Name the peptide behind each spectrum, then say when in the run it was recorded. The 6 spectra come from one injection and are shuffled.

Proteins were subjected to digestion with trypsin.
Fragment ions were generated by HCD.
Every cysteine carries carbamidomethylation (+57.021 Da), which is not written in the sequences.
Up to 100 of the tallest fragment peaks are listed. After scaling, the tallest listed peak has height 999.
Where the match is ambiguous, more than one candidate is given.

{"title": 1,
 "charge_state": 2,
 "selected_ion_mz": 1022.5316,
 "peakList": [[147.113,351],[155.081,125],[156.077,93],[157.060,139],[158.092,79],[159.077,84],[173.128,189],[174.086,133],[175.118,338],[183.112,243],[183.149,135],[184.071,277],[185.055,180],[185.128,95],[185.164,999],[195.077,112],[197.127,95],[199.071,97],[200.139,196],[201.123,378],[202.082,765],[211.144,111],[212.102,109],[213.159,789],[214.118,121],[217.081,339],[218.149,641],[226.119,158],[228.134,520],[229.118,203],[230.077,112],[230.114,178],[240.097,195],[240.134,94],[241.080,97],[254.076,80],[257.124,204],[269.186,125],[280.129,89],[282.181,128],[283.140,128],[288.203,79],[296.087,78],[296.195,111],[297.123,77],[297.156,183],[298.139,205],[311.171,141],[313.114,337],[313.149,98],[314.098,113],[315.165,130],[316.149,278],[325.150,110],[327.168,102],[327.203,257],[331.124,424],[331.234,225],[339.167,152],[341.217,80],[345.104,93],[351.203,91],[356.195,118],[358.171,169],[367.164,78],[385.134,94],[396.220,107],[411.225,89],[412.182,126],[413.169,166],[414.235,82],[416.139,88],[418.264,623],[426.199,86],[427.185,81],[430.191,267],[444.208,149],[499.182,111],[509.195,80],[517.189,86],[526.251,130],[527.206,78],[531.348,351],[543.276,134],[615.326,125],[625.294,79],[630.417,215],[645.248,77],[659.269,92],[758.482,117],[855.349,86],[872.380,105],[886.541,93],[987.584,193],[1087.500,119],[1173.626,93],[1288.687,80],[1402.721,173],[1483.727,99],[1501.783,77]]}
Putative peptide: VLNSEVNDDATQQVLSLAK [99%]
Peak identities:
147.113 y1
185.164 a2
200.139 y2-H2O
201.123 y2-NH3
213.159 b2
218.149 y2
297.156 int. LNS-H2O
298.139 int. SEV-H2O
313.114 int. NSE-H2O
315.165 int. LNS
316.149 int. SEV
327.203 b3
331.124 int. NSE
331.234 y3
341.217 int. QVL
345.104 int. NDD
356.195 int. QQV
358.171 int. TQQ
396.220 b4-H2O
414.235 b4
416.139 int. NDDA
418.264 y4
430.191 int. NSEV
444.208 int. LNSE
526.251 b5-NH3
531.348 y5
543.276 b5
630.417 y6
758.482 y7
886.541 y8
987.584 y9
1173.626 y11
1288.687 y12
1402.721 y13
1501.783 y14
Recorded at 50.9 min

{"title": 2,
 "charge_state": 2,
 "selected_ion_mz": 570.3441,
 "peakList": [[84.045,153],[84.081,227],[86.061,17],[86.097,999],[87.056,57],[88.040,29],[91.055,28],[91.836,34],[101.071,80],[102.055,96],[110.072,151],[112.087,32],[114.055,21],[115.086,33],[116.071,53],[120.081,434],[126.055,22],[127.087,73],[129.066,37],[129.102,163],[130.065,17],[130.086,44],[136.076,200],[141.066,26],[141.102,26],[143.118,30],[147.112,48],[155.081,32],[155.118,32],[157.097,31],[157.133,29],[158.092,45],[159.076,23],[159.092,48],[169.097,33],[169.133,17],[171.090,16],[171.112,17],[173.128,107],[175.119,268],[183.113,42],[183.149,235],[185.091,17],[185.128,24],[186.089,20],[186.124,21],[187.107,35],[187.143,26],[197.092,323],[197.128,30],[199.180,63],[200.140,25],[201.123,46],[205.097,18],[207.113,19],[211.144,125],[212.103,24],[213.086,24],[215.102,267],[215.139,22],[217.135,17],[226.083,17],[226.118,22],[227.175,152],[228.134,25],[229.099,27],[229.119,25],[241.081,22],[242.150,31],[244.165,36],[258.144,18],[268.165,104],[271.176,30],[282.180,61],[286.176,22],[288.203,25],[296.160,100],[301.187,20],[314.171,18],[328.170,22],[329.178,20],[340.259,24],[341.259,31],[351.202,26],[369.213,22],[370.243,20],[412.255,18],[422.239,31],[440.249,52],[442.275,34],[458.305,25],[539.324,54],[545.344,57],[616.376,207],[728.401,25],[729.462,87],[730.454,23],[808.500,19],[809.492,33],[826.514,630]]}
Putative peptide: [Acetyl]-ATVPLASAVLR [99%]
Peak identities:
86.061 a1
86.097 imm(L/I)
112.087 imm(R-NH3)
114.055 b1
141.066 int. AS-H2O
143.118 int. AV-CO
157.133 int. LA-CO
158.092 y1-NH3
159.076 int. AS
169.133 int. VP-CO
171.112 int. AV
173.128 int. TV-CO
175.119 y1
183.113 int. TV-H2O
183.149 int. PL-CO
185.128 int. LA
187.107 a2
197.092 b2-H2O
197.128 int. VP
201.123 int. TV
211.144 int. PL
215.102 b2
258.144 int. SAV
271.176 y2-NH3
282.180 int. PLA
286.176 a3
288.203 y2
296.160 b3-H2O
314.171 b3
369.213 int. PLAS
370.243 y3-NH3
440.249 int. PLASA
458.305 y4
545.344 y5
616.376 y6
729.462 y7
808.500 y8-H2O
809.492 y8-NH3
826.514 y8
Recorded at 58.1 min

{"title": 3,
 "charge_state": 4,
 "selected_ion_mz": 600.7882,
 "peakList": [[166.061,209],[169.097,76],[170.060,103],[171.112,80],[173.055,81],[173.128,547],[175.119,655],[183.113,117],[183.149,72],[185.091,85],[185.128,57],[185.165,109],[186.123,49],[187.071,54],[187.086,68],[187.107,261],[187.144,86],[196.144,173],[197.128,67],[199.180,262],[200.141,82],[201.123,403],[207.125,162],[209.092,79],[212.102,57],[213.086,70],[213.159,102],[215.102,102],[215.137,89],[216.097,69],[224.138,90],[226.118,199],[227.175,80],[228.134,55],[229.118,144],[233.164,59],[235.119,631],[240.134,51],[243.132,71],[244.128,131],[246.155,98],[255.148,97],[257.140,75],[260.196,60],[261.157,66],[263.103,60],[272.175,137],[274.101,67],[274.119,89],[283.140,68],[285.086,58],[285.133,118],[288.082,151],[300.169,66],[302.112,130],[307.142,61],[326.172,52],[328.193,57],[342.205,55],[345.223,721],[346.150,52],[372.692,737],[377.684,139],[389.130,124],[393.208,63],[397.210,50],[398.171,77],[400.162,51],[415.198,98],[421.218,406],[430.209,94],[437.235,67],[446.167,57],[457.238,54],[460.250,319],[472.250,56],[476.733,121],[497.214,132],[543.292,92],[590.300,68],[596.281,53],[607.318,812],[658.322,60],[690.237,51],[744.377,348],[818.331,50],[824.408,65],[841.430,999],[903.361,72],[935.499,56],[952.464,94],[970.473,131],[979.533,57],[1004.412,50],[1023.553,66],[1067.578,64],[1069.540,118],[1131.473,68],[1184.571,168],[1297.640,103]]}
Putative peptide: VTGDDWDKWLDVEPHFDVAR [99%]
Peak identities:
171.112 int. VA
173.055 int. GD
173.128 a2
175.119 y1
183.113 b2-H2O
187.107 int. DV-CO
201.123 b2
207.125 int. PH-CO
215.102 int. DV
229.118 int. LD
235.119 int. PH
240.134 b3-H2O
244.128 int. DK
246.155 y2
257.140 int. HF-CO
263.103 int. FD
272.175 int. WL-CO
274.101 int. TGD
274.119 int. DW-CO
285.133 int. HF
288.082 int. GDD
300.169 int. WL
302.112 int. DW
326.172 int. VEP
345.223 y3
372.692 y6++
389.130 int. TGDD
400.162 int. HFD
415.198 int. WLD
421.218 y7++
430.209 int. WDK
460.250 y4
476.733 y8-H2O++
497.214 int. PHFD
543.292 int. DKWL
596.281 parent-H2O++++
607.318 y5
744.377 y6
824.408 y7-NH3
841.430 y7
952.464 y8-H2O
970.473 y8
1069.540 y9
1184.571 y10
1297.640 y11
Recorded at 62.8 min

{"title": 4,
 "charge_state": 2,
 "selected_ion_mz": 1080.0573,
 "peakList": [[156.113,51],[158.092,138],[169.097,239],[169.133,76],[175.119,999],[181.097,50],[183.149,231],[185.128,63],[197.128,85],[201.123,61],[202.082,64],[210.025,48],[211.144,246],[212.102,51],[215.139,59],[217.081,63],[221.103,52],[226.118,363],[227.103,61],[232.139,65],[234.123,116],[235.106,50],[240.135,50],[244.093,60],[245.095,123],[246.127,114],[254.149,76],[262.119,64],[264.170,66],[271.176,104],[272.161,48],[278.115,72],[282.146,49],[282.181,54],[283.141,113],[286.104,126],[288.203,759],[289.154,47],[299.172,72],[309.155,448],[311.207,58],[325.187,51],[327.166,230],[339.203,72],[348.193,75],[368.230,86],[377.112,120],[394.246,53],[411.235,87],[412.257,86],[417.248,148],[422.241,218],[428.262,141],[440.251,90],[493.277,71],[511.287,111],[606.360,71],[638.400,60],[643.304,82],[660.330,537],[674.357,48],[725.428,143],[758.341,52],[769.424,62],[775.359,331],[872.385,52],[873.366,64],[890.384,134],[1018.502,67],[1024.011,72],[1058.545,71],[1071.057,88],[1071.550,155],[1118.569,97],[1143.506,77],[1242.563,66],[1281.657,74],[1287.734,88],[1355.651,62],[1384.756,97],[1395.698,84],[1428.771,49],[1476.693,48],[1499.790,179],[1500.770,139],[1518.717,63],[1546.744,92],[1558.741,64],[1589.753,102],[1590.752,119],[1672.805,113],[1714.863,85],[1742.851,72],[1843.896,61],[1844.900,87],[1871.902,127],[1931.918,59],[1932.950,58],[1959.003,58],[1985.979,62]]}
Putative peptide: LPAGTIAYLVNRDDNEELR [99%]
Peak identities:
158.092 y1-NH3
169.097 int. PA
175.119 y1
183.149 a2
185.128 int. IA
197.128 int. TI-H2O
211.144 b2
215.139 int. TI
226.118 int. PAG
235.106 int. AY
244.093 int. NE
254.149 int. GTI-H2O
264.170 b3-H2O
271.176 y2-NH3
272.161 int. GTI
282.181 b3
288.203 y2
311.207 a4
327.166 int. PAGT
339.203 b4
348.193 int. IAY
412.257 a5
417.248 y3
422.241 b5-H2O
440.251 b5
511.287 int. PAGTIA
606.360 b7-H2O
643.304 y5-NH3
660.330 y5
769.424 b8-H2O
775.359 y6
873.366 y7-NH3
890.384 y7
1071.057 parent-H2O++
1071.550 parent-NH3++
1143.506 y9-NH3
1242.563 y10-NH3
1355.651 y11-NH3
1384.756 b13
1499.790 b14
1518.717 y12-NH3
1589.753 y13-NH3
1590.752 y13-NH3 isotope
1871.902 b17
Recorded at 49.4 min

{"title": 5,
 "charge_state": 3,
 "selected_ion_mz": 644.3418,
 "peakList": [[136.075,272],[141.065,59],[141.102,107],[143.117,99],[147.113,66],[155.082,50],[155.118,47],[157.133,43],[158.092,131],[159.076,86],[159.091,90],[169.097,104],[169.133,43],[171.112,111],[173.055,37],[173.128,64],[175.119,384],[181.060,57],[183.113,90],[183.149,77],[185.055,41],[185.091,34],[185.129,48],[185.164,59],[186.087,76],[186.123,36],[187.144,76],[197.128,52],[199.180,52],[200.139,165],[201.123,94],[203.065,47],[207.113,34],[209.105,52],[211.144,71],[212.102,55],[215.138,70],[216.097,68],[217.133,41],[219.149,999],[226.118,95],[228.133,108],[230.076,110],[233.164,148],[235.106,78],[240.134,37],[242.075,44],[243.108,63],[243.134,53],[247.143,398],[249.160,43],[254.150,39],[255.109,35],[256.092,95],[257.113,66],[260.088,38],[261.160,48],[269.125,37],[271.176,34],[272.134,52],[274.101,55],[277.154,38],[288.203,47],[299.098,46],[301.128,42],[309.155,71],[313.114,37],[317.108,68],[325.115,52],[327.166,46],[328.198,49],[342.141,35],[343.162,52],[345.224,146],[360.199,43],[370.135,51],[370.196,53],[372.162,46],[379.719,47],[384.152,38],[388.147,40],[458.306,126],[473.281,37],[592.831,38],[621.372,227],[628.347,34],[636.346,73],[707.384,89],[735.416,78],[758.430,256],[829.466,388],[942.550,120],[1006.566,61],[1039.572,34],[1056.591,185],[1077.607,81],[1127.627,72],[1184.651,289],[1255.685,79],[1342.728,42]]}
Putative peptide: VFLGGDSAGANIAHYLGIR [99%]
Peak identities:
136.075 imm(Y)
141.065 int. SA-H2O
143.117 int. LG-CO
157.133 int. IA-CO
158.092 y1-NH3
159.076 int. SA
171.112 int. LG
173.055 int. GD
175.119 y1
185.055 int. DS-H2O
185.129 int. IA
186.087 int. AN
200.139 int. NI-CO
203.065 int. DS
209.105 int. AH
216.097 int. SAG
219.149 a2
228.133 int. NI
230.076 int. GGD
233.164 int. FL-CO
242.075 int. GDS-H2O
243.108 int. GAN
247.143 b2
249.160 int. YL-CO
256.092 int. DSA-H2O
260.088 int. GDS
261.160 int. FL
271.176 y2-NH3
274.101 int. DSA
277.154 int. YL
288.203 y2
301.128 int. HY
317.108 int. GGDS
328.198 y3-NH3
343.162 int. LGGD
345.224 y3
379.719 y6++
458.306 y4
592.831 y11++
621.372 y5
628.347 y12++
758.430 y6
829.466 y7
942.550 y8
1039.572 y9-NH3
1056.591 y9
1127.627 y10
1184.651 y11
1255.685 y12
1342.728 y13
Recorded at 63.2 min

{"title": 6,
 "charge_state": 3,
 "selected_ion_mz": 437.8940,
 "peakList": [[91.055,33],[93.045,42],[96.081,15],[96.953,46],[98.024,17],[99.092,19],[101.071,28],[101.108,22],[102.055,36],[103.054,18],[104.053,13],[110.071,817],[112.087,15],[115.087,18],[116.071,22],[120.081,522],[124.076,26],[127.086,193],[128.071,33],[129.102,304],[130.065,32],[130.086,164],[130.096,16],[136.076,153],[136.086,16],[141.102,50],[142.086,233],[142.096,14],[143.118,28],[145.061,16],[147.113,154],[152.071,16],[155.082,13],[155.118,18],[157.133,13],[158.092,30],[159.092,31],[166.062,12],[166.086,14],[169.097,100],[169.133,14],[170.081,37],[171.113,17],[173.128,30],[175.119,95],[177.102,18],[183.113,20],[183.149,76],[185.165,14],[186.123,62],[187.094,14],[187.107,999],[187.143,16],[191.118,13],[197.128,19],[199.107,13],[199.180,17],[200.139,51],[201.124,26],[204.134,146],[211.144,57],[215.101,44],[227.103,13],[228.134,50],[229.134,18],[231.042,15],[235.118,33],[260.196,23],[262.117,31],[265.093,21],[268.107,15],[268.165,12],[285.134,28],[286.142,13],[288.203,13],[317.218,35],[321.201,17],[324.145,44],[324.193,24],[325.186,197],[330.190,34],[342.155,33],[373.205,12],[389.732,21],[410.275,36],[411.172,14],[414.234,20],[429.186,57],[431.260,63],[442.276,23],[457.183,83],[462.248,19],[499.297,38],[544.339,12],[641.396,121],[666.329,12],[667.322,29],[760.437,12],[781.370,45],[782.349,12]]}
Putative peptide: DVDGFHPLNIGK [99%]
Peak identities:
101.108 imm(K)
110.071 imm(H)
120.081 imm(F)
129.102 y1-H2O
130.086 y1-NH3
143.118 int. IG-CO
147.113 y1
171.113 int. IG
183.149 int. PL-CO
186.123 y2-H2O
187.107 a2
200.139 int. LN-CO
204.134 y2
211.144 int. PL
215.101 b2
228.134 int. LN
235.118 int. HP
285.134 int. FH
317.218 y3
321.201 y6++
325.186 int. PLN
342.155 int. GFH
389.732 y7++
414.234 y4-NH3
431.260 y4
457.183 int. DGFH
462.248 int. HPLN
544.339 y5
641.396 y6
Recorded at 36.6 min